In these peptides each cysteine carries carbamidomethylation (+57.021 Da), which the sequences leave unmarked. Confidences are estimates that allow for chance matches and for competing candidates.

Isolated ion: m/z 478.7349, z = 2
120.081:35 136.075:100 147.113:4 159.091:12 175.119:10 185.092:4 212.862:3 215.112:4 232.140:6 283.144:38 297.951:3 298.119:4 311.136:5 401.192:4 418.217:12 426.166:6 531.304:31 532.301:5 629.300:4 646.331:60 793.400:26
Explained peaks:
m/z 175.12: y1 +R
m/z 531.30: y4 +KPM
m/z 646.33: y5 +D
m/z 311.14: b2 +FY
m/z 426.17: b3 +D
m/z 629.30: y5-NH3
m/z 283.14: a2
m/z 120.08: imm. F
m/z 136.08: imm. Y
Likeliest peptide: FYDKPMR, 75%

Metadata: Source organism: Homo sapiens. Experimental condition: material: L-PRF conditioned medium; extract: conditioned medium, 3 kDa ultrafiltration. Enzyme used for proteolysis: trypsin. The spectra come from LTQ Orbitrap Elite, and fragmentation was by HCD.